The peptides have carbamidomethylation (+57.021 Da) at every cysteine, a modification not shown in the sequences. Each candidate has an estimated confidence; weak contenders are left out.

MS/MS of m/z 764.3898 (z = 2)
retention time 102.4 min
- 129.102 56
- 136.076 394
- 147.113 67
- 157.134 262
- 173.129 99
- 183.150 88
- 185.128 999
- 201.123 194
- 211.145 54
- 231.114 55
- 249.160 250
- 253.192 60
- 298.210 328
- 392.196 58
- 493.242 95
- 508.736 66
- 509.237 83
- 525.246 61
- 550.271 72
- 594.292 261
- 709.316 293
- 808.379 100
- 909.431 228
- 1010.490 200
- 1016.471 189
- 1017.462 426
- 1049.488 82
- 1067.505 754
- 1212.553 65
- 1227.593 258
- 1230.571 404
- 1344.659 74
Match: IALYGTTVDTTNMK [confident]
Elemental formula: C66H110N16O23S | Calculated mass: 1526.7650 Da | Mass error: +0.0 ppm | Backbone bonds with an ion: 11 of 13 | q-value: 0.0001 | Measured neutral mass: 1526.765 Da | Stretches of unproven order: I1-A2, N12-M13
Fragment ions: {"129.102": "y1-H2O+", "136.076": "immonium Y", "147.113": "y1+", "157.134": "a2+", "173.129": "internal-TV-CO", "185.128": "b2+", "201.123": "internal-TV", "298.210": "b3+", "392.196": "y3+", "493.242": "y4+", "525.246": "y10-H2O++", "594.292": "y5+", "709.316": "y6+", "808.379": "y7+", "909.431": "y8+", "1010.490": "y9+", "1049.488": "y10-H2O+", "1067.505": "y10+", "1212.553": "y11-H2O+", "1230.571": "y11+"}

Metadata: Proteolytic enzyme: trypsin. Instrument of acquisition: Q Exactive.